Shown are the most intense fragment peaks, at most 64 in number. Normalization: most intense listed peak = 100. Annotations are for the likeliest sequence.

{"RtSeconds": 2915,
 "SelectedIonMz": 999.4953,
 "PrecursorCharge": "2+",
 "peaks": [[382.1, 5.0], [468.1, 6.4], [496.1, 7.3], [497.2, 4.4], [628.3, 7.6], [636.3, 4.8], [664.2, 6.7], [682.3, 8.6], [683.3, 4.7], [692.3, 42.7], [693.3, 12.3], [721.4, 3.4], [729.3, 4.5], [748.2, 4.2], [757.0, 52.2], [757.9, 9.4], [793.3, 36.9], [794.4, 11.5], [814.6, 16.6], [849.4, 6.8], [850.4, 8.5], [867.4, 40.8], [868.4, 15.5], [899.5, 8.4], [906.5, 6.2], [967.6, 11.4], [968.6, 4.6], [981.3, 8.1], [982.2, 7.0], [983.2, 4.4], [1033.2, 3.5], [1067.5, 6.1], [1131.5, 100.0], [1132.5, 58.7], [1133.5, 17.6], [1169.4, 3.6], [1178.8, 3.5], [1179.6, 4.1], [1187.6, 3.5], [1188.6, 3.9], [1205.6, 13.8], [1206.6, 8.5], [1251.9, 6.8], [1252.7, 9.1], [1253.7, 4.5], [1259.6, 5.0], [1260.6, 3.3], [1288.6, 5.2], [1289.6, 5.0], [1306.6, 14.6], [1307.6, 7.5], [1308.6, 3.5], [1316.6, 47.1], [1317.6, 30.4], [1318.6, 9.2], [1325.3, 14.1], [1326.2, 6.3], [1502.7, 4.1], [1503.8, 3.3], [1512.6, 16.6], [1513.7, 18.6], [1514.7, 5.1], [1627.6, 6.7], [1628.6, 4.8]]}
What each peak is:
- 468.1: b5-H2O
- 496.1: y4
- 664.2: b7-H2O
- 682.3: b7
- 683.3: b7+i
- 692.3: y6
- 693.3: y6+i
- 721.4: b8-H2O
- 757.0: y14²⁺
- 793.3: y7
- 794.4: y7+i
- 814.6: y15²⁺
- 849.4: b9-H2O
- 850.4: b9-NH3
- 867.4: b9
- 868.4: b9+i
- 899.5: y17²⁺
- 906.5: y8
- 1131.5: y10
- 1132.5: y10+i
- 1187.6: b12-H2O
- 1188.6: b12-NH3
- 1205.6: b12
- 1206.6: b12+i
- 1259.6: y11
- 1260.6: y11+i
- 1288.6: b13-H2O
- 1306.6: b13
- 1307.6: b13+i
- 1316.6: y12
- 1317.6: y12+i
- 1502.7: b15
- 1503.8: b15+i
- 1512.6: y14
- 1513.7: y14+i
- 1627.6: y15
- 1628.6: y15+i
Best match: EAGIDPVGQPQITPVSM[+15.9949]DK
Chance of being right: 0.99
Mods: oxidation on M17
Calculated monoisotopic mass: 1996.9776 Da
Precursor error: -0.8 ppm
Bonds covered: 10 of 18
Measured neutral mass: 1996.976 Da
Residues whose order the peaks leave open: E1-A2, G3-I4, P6-V7, P10-Q11, P14-V15, S16-K19

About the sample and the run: Digestion was done with trypsin. Data were collected with CID fragmentation on LTQ Orbitrap Velos. Fragment m/z values are accurate only to about 0.5.